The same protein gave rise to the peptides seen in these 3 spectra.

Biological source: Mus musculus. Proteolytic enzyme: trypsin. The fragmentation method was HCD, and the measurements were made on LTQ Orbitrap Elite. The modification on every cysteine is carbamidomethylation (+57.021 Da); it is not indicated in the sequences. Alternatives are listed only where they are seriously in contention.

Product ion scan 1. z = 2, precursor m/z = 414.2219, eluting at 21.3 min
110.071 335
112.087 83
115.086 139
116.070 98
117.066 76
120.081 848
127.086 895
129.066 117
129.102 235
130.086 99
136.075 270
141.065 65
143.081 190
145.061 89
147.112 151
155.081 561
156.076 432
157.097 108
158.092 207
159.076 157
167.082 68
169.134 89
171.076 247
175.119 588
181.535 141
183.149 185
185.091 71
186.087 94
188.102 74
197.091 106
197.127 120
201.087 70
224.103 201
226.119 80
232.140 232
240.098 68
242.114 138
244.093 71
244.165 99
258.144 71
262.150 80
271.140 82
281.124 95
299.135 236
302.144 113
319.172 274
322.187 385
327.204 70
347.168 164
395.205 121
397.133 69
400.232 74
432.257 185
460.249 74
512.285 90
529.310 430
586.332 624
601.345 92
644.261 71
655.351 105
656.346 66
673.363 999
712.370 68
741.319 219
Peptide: GPSGPIGSR
How sure: 99%
Lower-ranked matches: nothing close
Interpreted peaks: imm(R-17) = 112.087, internal-SG-28 = 117.066, a2 = 127.086, internal-SG = 145.061, b2 = 155.081, internal-PS-28 = 157.097, y1-17 = 158.092, internal-PS-18 = 167.082, y1 = 175.119, internal-PS = 185.091, b3-18 = 224.103, b3 = 242.114, internal-IGS = 258.144, y2 = 262.150, a4 = 271.140, b4-18 = 281.124, b4 = 299.135, y3-17 = 302.144, y3 = 319.172, y4 = 432.257, y5-17 = 512.285, y5 = 529.310, y6 = 586.332, y7-18 = 655.351, y7 = 673.363

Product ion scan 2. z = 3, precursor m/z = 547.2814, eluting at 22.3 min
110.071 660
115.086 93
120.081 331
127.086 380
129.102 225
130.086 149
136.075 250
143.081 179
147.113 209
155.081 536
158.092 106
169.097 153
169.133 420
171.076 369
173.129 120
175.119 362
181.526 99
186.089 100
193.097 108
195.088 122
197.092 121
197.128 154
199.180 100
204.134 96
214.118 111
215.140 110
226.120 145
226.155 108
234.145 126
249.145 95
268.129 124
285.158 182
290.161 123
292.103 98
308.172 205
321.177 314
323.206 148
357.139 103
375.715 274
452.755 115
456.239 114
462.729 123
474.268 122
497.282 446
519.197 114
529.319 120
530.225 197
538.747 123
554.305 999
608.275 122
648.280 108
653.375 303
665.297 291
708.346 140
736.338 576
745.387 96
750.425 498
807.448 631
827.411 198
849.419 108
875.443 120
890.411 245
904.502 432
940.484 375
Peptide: GLHGDQGAPGPVGPAGPR
How sure: 99%
Lower-ranked matches: nothing close
Interpreted peaks: imm(H) = 110.071, internal-PG-28 = 127.086, internal-PG = 155.081, y1-17 = 158.092, internal-AP = 169.097, internal-PV-28 = 169.133, y1 = 175.119, internal-QG = 186.089, internal-HG = 195.088, internal-PV = 197.128, internal-GAP = 226.120, y5^2+ = 249.145, b3-18 = 290.161, b3 = 308.172, y8^2+ = 375.715, y10^2+ = 452.755, y5 = 497.282, y6 = 554.305, b6 = 608.275, b7-17 = 648.280, y7 = 653.375, b7 = 665.297, a8 = 708.346, b8 = 736.338, y8 = 750.425, y9 = 807.448, b10 = 890.411, y10 = 904.502

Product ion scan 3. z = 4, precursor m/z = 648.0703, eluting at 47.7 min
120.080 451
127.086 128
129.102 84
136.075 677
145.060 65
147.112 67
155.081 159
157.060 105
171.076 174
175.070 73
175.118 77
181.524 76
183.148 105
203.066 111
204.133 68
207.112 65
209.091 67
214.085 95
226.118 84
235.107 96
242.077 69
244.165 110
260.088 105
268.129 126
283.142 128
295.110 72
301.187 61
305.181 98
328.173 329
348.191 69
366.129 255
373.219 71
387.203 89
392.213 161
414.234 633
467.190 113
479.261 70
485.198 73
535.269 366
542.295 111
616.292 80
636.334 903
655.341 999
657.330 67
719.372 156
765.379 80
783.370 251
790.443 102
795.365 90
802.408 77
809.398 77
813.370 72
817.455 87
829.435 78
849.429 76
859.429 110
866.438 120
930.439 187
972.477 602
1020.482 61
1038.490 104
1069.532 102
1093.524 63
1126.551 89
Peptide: GSDGSVGPVGPAGPIGSAGPP(ox)GFP(ox)GAP(ox)GPK
How sure: 90%
Lower-ranked matches: nothing close
Interpreted peaks: imm(F) = 120.080, internal-GP-28 = 127.086, y1-18 = 129.102, b2 = 145.060, y1 = 147.112, internal-GP = 155.081, internal-P(ox)G = 171.076, internal-SD-28 = 175.070, internal-SD = 203.066, internal-GPA = 226.118, b3-18 = 242.077, y2 = 244.165, b3 = 260.088, internal-GPP(ox) = 268.129, internal-GPAG = 283.142, y3 = 301.187, y7^2+ = 328.173, y4 = 414.234, internal-PVGPAG = 479.261, b6-18 = 485.198, y11^2+ = 535.269, y6 = 542.295, y7 = 655.341, b10-18 = 795.365, y8 = 802.408, b10 = 813.370, y9 = 859.429, y10 = 972.477, b13-18 = 1020.482, b13 = 1038.490, y11 = 1069.532, y12 = 1126.551

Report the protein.
Collagen alpha-2(I) chain (Col1a2, Q01149).

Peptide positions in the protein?
GSDGSVGPVGPAGPIGSAGPPGFPGAPGPK (241-270), GPSGPIGSR (607-615), GLHGDQGAPGPVGPAGPR (1042-1059).

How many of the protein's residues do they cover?
Residues covered: 57; residues in the protein: 1372; coverage: 4%.